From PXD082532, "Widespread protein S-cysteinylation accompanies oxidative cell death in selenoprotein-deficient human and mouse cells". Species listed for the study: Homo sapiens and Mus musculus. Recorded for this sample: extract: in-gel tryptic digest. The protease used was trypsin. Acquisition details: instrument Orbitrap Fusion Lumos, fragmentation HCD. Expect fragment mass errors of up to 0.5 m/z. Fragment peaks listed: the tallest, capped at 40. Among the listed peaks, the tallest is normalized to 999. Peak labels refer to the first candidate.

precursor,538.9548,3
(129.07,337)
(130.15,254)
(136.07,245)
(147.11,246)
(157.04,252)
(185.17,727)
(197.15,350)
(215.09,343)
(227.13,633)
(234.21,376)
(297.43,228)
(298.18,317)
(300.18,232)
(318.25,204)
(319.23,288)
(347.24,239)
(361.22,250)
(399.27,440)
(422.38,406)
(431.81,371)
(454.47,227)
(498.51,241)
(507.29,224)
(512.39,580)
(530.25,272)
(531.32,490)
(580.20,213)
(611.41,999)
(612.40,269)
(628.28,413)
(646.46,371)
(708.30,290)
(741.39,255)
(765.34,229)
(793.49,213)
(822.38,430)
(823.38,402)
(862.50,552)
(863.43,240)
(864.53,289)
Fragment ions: 147.11 -> y1 | 234.21 -> y2 | 347.24 -> y3 | 531.32 -> y5 | 646.46 -> y6 | 793.49 -> y7 | 454.47 -> y8(2+) | 399.27 -> b3 | 611.41 -> b5 | 708.30 -> b6 | 822.38 -> b7 | 129.07 -> y1-18 | 215.09 -> a2 | 612.40 -> b5 isotope
Suggested sequence: [Acetyl]-SLRPDPNFDALISK (75%); or another sequence or form (25%)